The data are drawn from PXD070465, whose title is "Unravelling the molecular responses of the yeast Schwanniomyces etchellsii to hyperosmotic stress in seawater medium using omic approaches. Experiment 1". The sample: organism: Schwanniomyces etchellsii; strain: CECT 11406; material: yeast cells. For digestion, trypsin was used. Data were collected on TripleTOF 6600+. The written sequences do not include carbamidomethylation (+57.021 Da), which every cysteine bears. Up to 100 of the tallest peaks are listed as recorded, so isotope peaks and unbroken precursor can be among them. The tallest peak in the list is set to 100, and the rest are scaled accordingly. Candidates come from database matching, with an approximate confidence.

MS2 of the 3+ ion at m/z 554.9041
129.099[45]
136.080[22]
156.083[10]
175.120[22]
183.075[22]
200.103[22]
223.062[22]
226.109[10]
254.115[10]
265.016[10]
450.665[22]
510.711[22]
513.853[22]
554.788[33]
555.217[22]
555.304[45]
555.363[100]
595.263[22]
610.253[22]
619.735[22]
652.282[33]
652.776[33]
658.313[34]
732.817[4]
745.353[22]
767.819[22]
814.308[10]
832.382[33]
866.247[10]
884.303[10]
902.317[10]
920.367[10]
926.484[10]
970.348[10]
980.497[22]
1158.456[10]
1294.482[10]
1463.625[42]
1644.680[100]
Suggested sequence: QACGGHGYSSYSGFGK (fairly high)
PTMs: only the fixed ones
Calculated monoisotopic mass: 1661.6893 Da
Cleavages seen: 7 of 15
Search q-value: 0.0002
Observed mass: 1661.690 Da
Stretches of unproven order: H6-Y8, Y11-K16
Matched peaks:
  658.31 y6
  745.35 y7
  832.38 y8
  595.26 y11^2
  652.28 y13^2
  1463.63 y14
  767.82 y15^2
  200.10 b2
  183.08 b2-NH3
  814.31 b8-NH3
  450.67 b9-H2O^2
  619.74 b12-NH3^2
  1294.48 b13-H2O